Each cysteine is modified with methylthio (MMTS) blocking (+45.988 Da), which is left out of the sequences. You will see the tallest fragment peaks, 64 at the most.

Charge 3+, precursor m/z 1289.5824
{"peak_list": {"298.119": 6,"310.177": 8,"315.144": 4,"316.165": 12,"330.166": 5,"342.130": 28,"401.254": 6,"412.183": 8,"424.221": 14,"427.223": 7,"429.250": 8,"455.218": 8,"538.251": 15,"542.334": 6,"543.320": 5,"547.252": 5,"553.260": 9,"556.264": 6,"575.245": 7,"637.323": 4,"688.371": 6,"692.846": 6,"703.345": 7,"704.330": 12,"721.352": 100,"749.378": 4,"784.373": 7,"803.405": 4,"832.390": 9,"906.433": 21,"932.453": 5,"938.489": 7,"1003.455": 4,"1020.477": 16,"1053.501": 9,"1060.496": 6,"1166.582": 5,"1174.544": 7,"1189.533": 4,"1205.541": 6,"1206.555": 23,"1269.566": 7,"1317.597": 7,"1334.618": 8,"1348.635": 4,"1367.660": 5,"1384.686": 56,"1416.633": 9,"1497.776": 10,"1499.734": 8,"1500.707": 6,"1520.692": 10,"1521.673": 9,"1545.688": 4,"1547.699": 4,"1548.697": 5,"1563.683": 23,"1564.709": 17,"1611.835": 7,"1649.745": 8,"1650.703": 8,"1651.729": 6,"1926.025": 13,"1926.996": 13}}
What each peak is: y2+ = 310.18 | int. WQ = 315.14 | int. ITD = 330.17 | int. PED = 342.13 | int. PAEN = 412.18 | y3+ = 424.22 | int. PEDI = 455.22 | b5+ = 543.32 | y4+ = 553.26 | int. PEDIT = 556.26 | int. PAENY = 575.25 | y6-H2O+ = 703.35 | y6-NH3+ = 704.33 | y6+ = 721.35 | y7-NH3+ = 832.39 | y8+ = 906.43 | y9-NH3+ = 1003.46 | y9+ = 1020.48 | y10-NH3+ = 1189.53 | y10+ = 1206.56 | b11+ = 1269.57 | y11-NH3+ = 1317.60 | y11+ = 1334.62 | b12+ = 1416.63 | y12+ = 1520.69 | b13-H2O+ = 1545.69 | b13+ = 1563.68 | b26-H2O++ = 1564.71 | y13+ = 1649.75
Proposed peptides:
  DKVSLTCM[Oxidation]ITDFFPEDITVEWQWNGQPAENYK | 0.90
PTMs: oxidation on M8 | Elemental formula: C173H252N40O55S3 | Mass error: -1.6 ppm | Matched intensity: 57% | Measured neutral mass: 3865.725 Da | Order not shown by the fragments: D1-L5, T6-D11, P14-V19, G25-Q26, P27-A28, Y31-K32

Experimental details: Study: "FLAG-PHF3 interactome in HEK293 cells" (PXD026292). The sample originates from Homo sapiens. The protease here was trypsin. For these measurements the instrument was Q Exactive and fragmentation was done by HCD.